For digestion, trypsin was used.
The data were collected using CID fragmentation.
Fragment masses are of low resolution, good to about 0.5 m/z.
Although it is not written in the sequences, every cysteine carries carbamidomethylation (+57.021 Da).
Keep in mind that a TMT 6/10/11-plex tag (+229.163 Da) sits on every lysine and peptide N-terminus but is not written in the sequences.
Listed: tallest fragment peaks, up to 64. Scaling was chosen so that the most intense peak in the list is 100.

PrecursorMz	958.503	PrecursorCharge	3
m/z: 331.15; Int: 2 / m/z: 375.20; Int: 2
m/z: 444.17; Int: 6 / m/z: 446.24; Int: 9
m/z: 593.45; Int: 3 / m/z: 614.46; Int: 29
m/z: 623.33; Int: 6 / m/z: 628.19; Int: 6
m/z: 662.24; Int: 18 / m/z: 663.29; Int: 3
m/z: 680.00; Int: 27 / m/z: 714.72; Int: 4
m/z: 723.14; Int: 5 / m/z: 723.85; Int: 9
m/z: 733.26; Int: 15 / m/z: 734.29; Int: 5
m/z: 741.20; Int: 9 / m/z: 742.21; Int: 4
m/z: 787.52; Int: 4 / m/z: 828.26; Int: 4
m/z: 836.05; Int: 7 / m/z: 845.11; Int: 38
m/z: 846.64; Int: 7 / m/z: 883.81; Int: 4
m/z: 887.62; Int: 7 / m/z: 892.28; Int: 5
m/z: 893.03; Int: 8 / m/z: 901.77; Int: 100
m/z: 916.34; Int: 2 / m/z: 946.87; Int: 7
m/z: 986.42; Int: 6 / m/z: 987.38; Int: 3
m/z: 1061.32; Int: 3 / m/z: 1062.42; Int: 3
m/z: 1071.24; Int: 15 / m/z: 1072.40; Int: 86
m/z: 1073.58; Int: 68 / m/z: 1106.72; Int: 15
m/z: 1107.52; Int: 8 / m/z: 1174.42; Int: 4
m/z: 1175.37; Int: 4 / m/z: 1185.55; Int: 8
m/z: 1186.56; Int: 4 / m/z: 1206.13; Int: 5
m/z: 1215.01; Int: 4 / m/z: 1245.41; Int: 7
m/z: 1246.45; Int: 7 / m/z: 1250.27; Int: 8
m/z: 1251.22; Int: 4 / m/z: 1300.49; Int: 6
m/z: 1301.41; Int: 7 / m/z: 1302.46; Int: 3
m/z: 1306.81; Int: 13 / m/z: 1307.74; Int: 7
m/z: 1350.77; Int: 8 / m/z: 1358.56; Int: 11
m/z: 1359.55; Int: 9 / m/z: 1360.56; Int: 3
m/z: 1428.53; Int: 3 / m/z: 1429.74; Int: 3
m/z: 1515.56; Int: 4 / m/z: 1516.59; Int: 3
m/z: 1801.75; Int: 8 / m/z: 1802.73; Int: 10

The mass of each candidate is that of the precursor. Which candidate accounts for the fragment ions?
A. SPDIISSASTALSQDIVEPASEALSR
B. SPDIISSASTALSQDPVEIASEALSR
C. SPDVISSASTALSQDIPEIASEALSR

SPDVISSASTALSQDIPEIASEALSR, listed as C.

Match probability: 0.99
Peak annotations: {"y3": 375.20, "y4": 446.24, "y11^2+": 593.45, "b4": 628.19, "y6": 662.24, "y6 M+1": 663.29, "b12^2+": 680.00, "b13^2+": 723.85, "y7": 733.26, "y7 M+1": 734.29, "b5": 741.20, "b5 M+1": 742.21, "b14^2+": 787.52, "b15-H2O^2+": 836.05, "b15^2+": 845.11, "b16^2+": 901.77, "b8": 986.42, "b8 M+1": 987.38, "b19^2+": 1071.24, "y10": 1072.40, "y10 M+1": 1073.58, "b20^2+": 1106.72, "b10": 1174.42, "y11": 1185.55, "y11 M+1": 1186.56, "b11": 1245.41, "b11 M+1": 1246.45, "b23^2+": 1250.27, "y12": 1300.49, "b24^2+": 1306.81, "b12": 1358.56, "b12 M+1": 1359.55, "y13": 1428.53, "y14": 1515.56, "y14 M+1": 1516.59, "b16": 1801.75, "b16 M+1": 1802.73}